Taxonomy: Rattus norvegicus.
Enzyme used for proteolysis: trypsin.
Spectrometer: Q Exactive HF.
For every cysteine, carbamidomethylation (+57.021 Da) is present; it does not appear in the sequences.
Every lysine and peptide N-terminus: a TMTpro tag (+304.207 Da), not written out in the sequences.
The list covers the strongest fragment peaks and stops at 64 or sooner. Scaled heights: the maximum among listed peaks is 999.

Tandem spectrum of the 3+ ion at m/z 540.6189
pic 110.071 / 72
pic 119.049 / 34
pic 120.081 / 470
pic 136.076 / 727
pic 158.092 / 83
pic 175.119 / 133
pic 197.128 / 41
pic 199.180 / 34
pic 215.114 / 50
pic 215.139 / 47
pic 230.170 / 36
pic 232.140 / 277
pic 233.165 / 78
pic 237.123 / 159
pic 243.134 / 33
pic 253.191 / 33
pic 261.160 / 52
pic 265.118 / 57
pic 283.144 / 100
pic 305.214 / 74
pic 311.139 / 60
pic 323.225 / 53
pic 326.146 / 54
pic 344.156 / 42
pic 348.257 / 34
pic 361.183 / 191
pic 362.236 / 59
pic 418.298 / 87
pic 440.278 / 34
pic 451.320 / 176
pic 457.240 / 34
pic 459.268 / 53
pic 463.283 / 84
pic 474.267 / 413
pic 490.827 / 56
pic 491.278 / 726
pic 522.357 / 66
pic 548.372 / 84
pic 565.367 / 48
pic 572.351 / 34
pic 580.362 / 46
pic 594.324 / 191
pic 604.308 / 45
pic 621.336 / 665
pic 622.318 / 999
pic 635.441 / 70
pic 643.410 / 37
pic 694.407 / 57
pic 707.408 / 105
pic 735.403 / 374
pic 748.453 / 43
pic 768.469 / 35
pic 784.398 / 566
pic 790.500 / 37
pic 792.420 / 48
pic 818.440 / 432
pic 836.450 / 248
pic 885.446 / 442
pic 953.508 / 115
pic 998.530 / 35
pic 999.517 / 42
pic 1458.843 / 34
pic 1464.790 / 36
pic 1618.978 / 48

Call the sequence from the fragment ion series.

Since the precursor at m/z 540.6189 has charge 3+, its neutral mass is 1618.835 Da.

Start at 19.018 (water plus a proton) and follow the y series from the C-terminus:
y1 175.119: +156.101 = R
y2 232.140: +57.021 = G
y3 361.183: +129.043 = E
y4 474.267: +113.084 = L/I
y5 621.336: +147.069 = F
y6 784.398: +163.062 = Y
y7 885.446: +101.048 = T
y8 998.530: +113.084 = L/I
Step from the last y ion to MH+: 621.31 = a gap (could be M + W, after taking off the terminal +304.21, in either order)

Reading the b ions from the N-terminus, with a proton (1.007) as the start:
b1 362.236: +361.229 = G with the terminal +304.21
b2 491.278: +129.042 = E
b3 622.318: +131.040 = M
b4 735.403: +113.085 = L/I
b5 836.450: +101.047 = T
b6 999.517: +163.067 = Y

matched_peptide = GEMLTYFLEGR; calculated_mass = 1618.835 Da. The ladders do not distinguish L from I.

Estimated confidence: 99%
Fragment assignments: b3 (622.318), imm(Y) (136.076), b2 (491.278), y5 (621.336), y6 (784.398), imm(F) (120.081), y7 (885.446), b5-H2O (818.440), y4 (474.267), b4 (735.403), y2 (232.140), b5 (836.450), y3 (361.183), a3 (594.324), int. TY-CO (237.123), y1 (175.119), a4 (707.408), int. YF-CO (283.144), a2 (463.283), y1-NH3 (158.092), int. FL-CO (233.165), intact tag (305.214), int. YF (311.139), b1 (362.236), int. TY (265.118), int. FL (261.160), y2-NH3 (215.114), int. LT (215.139), b3-H2O (604.308), b6 (999.517), y3-NH3 (344.156), int. LT-H2O (197.128), y8 (998.530), y4-NH3 (457.240), int. LE (243.134)